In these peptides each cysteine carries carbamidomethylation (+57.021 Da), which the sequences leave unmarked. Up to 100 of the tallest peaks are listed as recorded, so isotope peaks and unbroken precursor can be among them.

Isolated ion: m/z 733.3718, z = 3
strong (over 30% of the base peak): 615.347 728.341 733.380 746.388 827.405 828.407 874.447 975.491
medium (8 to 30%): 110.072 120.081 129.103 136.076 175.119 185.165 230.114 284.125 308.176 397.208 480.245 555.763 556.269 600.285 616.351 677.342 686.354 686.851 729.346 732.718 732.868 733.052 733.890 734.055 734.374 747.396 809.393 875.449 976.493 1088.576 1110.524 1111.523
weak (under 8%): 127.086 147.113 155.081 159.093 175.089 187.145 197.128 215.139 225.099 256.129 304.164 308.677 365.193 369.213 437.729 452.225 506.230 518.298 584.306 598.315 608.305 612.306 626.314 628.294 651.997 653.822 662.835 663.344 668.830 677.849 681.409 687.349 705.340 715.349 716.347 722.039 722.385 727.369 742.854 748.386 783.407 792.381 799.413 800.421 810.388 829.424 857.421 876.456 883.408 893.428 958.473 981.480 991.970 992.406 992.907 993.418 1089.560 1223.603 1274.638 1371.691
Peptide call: VQHSFEVPGELTQMPTIER
Match confidence: 0.99
Chemical formula: C96H152N26O31S | Calculated mass: 2197.0838 Da | Share of listed intensity explained: 72% | Bonds covered: 14 of 18 | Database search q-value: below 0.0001 | Protein: Caspase-12 (Casp12, O08736) | Taxon: Mus musculus | Precursor neutral mass: 2197.094 Da
Explained peaks:
mz,ion
110.072,H immonium
120.081,F immonium
127.086,internal-PG-CO
155.081,internal-PG
175.119,y1
187.145,internal-LT-CO
197.128,internal-VP
215.139,internal-LT
225.099,internal-HS
230.114,internal-TQ
284.125,internal-PGE
304.164,y2
308.176,y5++
308.677,y5++ M+1
365.193,b3
397.208,internal-PGEL
437.729,y7++
452.225,b4
518.298,y4
555.763,b10++
556.269,b10++ M+1
598.315,y5-NH3
612.306,b11++
615.347,y5
616.351,y5 M+1
626.314,internal-PGELTQ
653.822,b12-H2O++
662.835,b12++
677.342,y12-H2O++
677.849,y12-H2O++ M+1
686.354,y12++
686.851,y12++ M+1
687.349,y12++ M+2
727.369,p-H2O+++
728.341,b6
729.346,b6 M+1
746.388,y6
747.396,y6 M+1
792.381,b14++
799.413,a7
800.421,a7 M+1
809.393,b7-H2O
827.405,b7
828.407,b7 M+1
857.421,y7-NH3
874.447,y7
875.449,y7 M+1
876.456,y7 M+2
958.473,y8-NH3
975.491,y8
976.493,y8 M+1
981.480,b9
1088.576,y9
1110.524,b10
1111.523,b10 M+1
1223.603,b11
1274.638,y11
1371.691,y12

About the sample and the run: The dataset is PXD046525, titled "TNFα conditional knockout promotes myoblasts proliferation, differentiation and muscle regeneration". The sample was obtained from Mus musculus. Sample details: material: primary myoblasts; genotype: floxed control (Tnf flox); time: 2 days differentiation; extract: cytoplasmic protein fraction. The protease used was trypsin. Fragmentation: HCD; instrument: Orbitrap Exploris 480.